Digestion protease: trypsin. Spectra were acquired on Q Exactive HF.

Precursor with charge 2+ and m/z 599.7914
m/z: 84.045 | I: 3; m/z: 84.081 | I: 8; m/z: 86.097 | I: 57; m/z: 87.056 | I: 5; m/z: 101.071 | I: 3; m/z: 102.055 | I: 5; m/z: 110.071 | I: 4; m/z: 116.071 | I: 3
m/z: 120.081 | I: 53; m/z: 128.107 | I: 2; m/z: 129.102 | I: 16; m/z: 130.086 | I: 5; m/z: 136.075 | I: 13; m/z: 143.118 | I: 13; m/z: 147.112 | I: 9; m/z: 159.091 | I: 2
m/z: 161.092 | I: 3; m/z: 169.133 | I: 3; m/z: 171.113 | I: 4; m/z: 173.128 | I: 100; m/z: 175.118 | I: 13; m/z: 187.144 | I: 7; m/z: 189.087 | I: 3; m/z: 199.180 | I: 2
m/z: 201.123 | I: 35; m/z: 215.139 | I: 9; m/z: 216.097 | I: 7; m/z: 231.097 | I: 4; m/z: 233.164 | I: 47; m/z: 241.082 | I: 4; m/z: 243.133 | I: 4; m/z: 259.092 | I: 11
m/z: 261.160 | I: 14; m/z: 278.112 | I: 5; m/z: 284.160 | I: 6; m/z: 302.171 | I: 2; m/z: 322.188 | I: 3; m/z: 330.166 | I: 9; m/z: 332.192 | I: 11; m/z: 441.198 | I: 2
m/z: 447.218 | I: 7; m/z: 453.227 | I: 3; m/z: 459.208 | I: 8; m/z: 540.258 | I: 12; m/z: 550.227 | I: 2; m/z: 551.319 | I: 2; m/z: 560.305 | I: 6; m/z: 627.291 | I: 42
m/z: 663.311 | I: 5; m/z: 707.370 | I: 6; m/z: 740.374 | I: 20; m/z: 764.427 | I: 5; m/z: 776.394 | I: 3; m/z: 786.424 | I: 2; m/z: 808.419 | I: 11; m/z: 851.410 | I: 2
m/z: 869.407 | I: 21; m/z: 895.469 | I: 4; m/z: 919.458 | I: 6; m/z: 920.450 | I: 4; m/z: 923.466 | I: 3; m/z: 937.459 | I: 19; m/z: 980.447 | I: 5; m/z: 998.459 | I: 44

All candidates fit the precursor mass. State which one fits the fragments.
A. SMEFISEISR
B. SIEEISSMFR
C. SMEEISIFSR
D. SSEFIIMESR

(B)

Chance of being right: 0.99
Identified fragments:
imm(E-H2O)	84.045
imm(L/I)	86.097
imm(E)	102.055
imm(F)	120.081
a2	173.128
y1	175.118
b2	201.123
IE-CO internal	215.139
EE-CO internal	231.097
EE-H2O internal	241.082
IE internal	243.133
EE internal	259.092
a3	302.171
y2	322.188
b3	330.166
b4-H2O	441.198
y3	453.227
b4	459.208
y4	540.258
y5	627.291
y6	740.374
y7-H2O	851.410
y8-H2O	980.447
y8	998.459